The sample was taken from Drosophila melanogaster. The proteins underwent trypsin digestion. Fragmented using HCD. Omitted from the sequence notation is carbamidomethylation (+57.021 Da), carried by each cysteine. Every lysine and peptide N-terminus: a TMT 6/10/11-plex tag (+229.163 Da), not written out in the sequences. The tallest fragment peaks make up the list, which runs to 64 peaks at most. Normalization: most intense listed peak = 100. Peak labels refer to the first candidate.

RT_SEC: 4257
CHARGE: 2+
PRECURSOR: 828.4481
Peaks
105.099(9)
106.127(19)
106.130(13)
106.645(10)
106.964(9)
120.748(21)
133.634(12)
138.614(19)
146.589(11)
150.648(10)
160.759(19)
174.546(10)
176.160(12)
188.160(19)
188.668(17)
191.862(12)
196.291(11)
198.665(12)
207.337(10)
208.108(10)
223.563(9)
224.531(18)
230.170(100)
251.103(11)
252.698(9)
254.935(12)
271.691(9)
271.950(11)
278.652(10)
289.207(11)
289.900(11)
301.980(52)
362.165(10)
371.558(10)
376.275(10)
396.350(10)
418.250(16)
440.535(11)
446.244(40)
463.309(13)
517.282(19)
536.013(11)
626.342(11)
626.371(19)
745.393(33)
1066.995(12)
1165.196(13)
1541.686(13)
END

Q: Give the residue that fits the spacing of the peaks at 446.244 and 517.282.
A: Between the peaks lies a gap of 71.038, matching alanine (A), for which the residue mass is 71.037.

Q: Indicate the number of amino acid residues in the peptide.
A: It contains 11 residues.

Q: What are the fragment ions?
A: y1+ +K = 376.275; y2+ +S = 463.309; y3+ +Y = 626.371; b2+ +SE = 446.244; b3+ +A = 517.282; b5+ +LD = 745.393; a1+ = 289.207; a2+ = 418.250; whole tag = 230.170

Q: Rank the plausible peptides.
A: SEALDGIDYSK
Certainty: 99%
Next best: nothing close